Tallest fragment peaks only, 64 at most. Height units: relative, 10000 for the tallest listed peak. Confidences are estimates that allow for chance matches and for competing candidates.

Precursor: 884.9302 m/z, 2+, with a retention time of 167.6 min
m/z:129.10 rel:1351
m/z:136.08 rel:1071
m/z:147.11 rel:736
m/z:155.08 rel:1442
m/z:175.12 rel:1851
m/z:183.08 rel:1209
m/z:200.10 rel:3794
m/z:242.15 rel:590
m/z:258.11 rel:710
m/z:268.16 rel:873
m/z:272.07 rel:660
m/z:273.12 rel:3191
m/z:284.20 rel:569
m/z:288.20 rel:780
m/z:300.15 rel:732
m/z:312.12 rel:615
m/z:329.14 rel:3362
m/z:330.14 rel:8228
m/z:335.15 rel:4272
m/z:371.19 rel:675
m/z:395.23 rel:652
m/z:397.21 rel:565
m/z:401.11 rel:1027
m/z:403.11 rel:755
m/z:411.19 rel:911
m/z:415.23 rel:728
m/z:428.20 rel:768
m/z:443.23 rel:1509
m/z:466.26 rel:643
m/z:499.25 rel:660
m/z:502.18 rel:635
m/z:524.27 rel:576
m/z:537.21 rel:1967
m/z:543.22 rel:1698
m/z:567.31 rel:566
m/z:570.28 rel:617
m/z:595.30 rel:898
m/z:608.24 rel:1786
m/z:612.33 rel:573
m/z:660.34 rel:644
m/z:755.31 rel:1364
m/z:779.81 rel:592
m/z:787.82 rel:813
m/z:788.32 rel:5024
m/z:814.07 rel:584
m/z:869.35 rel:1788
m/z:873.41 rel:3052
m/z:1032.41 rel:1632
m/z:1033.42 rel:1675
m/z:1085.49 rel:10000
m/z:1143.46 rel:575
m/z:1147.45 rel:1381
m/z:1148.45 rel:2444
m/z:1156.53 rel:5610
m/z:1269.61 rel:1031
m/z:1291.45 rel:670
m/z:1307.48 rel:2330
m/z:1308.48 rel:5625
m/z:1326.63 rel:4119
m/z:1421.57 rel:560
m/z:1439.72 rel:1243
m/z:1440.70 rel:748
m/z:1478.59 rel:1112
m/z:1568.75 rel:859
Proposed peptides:
1. AQELGLAPDMFFC(cam)LR selected as M+1 (90%)
Matched intensity: 39%; Backbone bonds with an ion: 10 of 14; Taxon: Homo sapiens; Measured neutral mass: 1767.846 Da (M+1 peak); Residues whose order the peaks leave open: A1-Q2, P8-D9, M10-F11, F12-C13
Assigned peaks:
y1	175.12
b2-NH3	183.08
b2	200.10
internal GLA	242.15
internal LGL	284.20
y2	288.20
internal ELG	300.15
b3-NH3	312.12
b3	329.14
internal QEL	371.19
internal LAPD	397.21
b5	499.25
y4	595.30
b6	612.33
y6	873.41
y8	1085.49
y9	1156.53
y10	1269.61
y11	1326.63
y12	1439.72
y13	1568.75

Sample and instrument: Sample source (organism): Homo sapiens. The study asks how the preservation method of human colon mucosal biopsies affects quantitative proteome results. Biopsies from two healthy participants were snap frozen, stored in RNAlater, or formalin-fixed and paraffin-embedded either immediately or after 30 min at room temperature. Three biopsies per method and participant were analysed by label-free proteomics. Sample details: material: colon mucosal biopsy (sigmoid colon); clinical group: healthy; treatment: snap frozen; time: 0 min before stabilization; method: label-free nanoLC-MS/MS, Q Exactive Plus, positive HCD. The enzyme used for digestion was trypsin. Fragmented using HCD.